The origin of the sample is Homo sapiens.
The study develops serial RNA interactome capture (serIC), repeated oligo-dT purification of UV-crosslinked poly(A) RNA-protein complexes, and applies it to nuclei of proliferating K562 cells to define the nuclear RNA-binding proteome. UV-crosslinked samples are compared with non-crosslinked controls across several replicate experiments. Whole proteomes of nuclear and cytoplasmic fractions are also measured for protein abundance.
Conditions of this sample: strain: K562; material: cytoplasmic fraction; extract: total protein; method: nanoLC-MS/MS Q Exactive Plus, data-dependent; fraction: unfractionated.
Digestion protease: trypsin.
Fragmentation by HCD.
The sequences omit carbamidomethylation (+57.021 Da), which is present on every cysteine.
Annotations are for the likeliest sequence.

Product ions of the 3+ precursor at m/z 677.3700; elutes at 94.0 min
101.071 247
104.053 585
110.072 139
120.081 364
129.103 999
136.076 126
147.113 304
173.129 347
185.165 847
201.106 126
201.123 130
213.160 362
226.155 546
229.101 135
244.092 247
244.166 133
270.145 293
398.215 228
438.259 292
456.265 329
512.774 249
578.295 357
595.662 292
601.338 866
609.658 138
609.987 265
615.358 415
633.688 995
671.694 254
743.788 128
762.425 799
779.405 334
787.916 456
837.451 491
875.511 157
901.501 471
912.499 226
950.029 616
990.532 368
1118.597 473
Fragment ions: {"Q immonium": 101.07, "M immonium": 104.05, "F immonium": 120.08, "y_1-H2O": 129.10, "y_1": 147.11, "internal-TV-CO": 173.13, "a_2": 201.11, "internal-TV": 201.12, "internal-PK": 226.16, "b_2": 229.10, "internal-QD": 244.09, "b_7-H2O++": 398.22, "y_8++": 438.26, "b_4": 456.27, "b_10++": 578.30, "y_16+++": 601.34, "y_6": 615.36, "y_17+++": 633.69, "prec-NH3+++": 671.69, "y_7": 762.43, "y_14-NH3++": 779.41, "y_14++": 787.92, "y_15++": 837.45, "y_8": 875.51, "y_16++": 901.50, "b_8": 912.50, "y_17++": 950.03, "y_9": 990.53, "y_10": 1118.60}
Best match: MPKVQQTVQDLFGRAPSK
How sure: 0.98
Close rivals: nothing close
PTMs: none; Chemical formula: C89H148N26O26S; Monoisotopic mass: 2029.0779 Da; From protein: Stress-70 protein, mitochondrial (HSPA9, P38646); Protein positions: 392-409; Order taken from the database: Q5-V8, G13-S17